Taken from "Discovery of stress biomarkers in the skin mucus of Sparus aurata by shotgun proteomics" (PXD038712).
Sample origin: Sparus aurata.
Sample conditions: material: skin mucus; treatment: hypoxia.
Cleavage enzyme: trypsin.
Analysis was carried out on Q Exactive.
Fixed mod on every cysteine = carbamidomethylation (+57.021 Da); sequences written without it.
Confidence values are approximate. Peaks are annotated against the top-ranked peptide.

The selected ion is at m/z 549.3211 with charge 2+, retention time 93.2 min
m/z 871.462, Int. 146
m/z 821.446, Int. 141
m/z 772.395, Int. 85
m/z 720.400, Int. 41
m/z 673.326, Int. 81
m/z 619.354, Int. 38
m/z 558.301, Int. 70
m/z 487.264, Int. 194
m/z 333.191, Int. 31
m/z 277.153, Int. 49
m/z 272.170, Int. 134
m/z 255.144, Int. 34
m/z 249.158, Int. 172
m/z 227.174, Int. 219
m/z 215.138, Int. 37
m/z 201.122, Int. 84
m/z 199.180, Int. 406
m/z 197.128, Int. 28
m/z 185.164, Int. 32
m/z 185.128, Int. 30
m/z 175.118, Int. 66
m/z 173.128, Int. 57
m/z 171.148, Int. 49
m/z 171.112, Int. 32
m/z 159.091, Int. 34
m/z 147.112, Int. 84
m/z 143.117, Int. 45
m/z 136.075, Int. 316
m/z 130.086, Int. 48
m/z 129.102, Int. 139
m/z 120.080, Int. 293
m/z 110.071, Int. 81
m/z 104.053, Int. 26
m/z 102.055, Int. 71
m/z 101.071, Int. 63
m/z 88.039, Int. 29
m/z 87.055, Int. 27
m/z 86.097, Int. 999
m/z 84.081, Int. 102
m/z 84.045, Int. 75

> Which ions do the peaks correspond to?
ion	m/z
y1 +K	147.112
y2 +W	333.191
y4 +PG	487.264
y5 +A	558.301
y6 +D	673.326
y7 +V	772.395
y8 +V	871.462
b2 +LI	227.174
y1-H2O	129.102
y1-NH3	130.086
a2	199.180
imm(K-NH3)	84.081
imm(L/I)	86.097
imm(D)	88.039
imm(W)	159.091

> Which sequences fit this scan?
1) LIVVDAPGWK (99%)

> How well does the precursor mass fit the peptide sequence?
Against the calculated m/z of 549.3213, the error is -0.4 ppm.

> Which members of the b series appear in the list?
b2.

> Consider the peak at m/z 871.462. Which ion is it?
Assignment for m/z 871.462: y8, i.e. the last 8 residues (VVDAPGWK), charge 1+.

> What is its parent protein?
AIG1-type G domain-containing protein (A0A671U0M7), residues 63 to 72 (not unique: other genes encoding it, 2).